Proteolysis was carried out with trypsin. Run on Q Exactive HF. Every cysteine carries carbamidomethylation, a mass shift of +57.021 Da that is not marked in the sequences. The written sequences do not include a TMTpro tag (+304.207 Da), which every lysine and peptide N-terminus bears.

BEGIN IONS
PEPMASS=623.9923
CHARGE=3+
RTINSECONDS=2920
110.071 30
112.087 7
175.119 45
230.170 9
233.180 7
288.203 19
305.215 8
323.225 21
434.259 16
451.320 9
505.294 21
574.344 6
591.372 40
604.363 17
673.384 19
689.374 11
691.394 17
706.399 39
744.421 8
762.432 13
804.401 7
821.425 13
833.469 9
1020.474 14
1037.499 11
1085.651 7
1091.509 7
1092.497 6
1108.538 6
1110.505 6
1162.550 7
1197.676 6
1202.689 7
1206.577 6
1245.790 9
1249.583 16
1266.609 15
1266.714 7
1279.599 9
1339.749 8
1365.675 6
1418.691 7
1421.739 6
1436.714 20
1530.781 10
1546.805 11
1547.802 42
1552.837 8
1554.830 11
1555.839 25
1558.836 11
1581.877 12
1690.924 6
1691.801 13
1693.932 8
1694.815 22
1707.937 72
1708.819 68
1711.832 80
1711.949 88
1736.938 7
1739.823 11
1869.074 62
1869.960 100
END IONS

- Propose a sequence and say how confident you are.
  EAVSAASEDDIFRR (99%)

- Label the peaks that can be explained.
  112.087 = Imm-R-NH3; 175.119 = y(1); 305.215 = cleaved tag; 434.259 = b(1); 505.294 = b(2); 574.344 = y(4)-NH3; 591.372 = y(4); 604.363 = b(3); 673.384 = b(4)-H2O; 689.374 = y(5)-NH3; 691.394 = b(4); 706.399 = y(5); 744.421 = b(5)-H2O; 762.432 = b(5); 804.401 = y(6)-NH3; 821.425 = y(6); 833.469 = b(6); 1020.474 = y(8)-NH3; 1037.499 = y(8); 1091.509 = y(9)-NH3; 1108.538 = y(9); 1162.550 = y(10)-NH3; 1249.583 = y(11)-NH3; 1266.609 = y(11); 1279.599 = b(10); 1365.675 = y(12); 1418.691 = y(13)-H2O; 1436.714 = y(13); 1869.960 = precursor

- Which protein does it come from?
  Voltage-dependent L-type calcium channel subunit alpha-1C (Cacna1c, P22002), residues 1714 to 1727.

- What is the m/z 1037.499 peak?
  The signal at m/z 1037.499 corresponds to y(8), namely the last 8 residues (SEDDIFRR), charge 1+.

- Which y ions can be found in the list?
  y1, y4, y5, y6, y8, y9, y11, y12 and y13.